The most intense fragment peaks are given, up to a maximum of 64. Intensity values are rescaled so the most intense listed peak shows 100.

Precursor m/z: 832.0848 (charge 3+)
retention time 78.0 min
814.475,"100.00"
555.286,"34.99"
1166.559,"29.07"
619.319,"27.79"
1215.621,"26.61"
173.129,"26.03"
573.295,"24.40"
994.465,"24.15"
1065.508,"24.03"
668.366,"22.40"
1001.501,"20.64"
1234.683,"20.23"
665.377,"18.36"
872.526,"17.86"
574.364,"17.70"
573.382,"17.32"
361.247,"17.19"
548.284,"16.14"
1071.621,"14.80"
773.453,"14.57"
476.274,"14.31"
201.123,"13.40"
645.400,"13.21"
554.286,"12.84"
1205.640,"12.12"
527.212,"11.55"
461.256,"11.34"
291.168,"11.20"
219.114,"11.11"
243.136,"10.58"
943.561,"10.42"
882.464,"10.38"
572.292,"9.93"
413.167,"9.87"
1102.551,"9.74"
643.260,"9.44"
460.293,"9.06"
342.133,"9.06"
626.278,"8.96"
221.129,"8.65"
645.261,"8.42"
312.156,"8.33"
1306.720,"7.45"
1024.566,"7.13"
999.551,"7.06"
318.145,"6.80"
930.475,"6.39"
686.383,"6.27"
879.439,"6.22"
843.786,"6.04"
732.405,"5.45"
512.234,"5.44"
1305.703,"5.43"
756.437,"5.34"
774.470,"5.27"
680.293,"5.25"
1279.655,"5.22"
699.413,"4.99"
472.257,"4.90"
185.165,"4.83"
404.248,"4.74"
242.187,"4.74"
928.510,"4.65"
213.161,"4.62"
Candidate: FALKIPEEATDLTADM[+15.9949]IASGAWK [fairly high]
Molecular formula: C112H176N26O36S
Theoretical neutral mass: 2493.2461 Da
Intensity explained: 31%
From protein: Phenylalanine--tRNA ligase alpha subunit (SMACR_09396, A0A8S8ZH54)
Taxon: Sordaria macrospora
Observed mass: 2493.233 Da
Matched peaks:
- b2, 219.11
- b4, 460.29
- y4, 461.26
- y5, 548.28
- b5, 573.38
- y6, 619.32
- int. PEEATD, 643.26
- y7, 732.41
- y8, 879.44
- b8, 928.51
- y9-CH4SO, 930.48
- y9, 994.47
- b9, 999.55
- y10-CH4SO, 1001.50
- y10, 1065.51
- y11-CH4SO, 1102.55
- y11, 1166.56
- b11, 1215.62
- y12, 1279.66

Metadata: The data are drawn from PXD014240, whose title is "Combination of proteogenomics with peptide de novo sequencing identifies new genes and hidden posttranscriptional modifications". Species of origin: Sordaria macrospora. Recorded for this sample: strain: R19027 (wild type); genotype: wild type; genome: PRJNA391581; material: mycelium; time: 7 days; medium: BMM liquid medium; method: trypsin digestion, pH 8. Proteins were subjected to digestion with trypsin.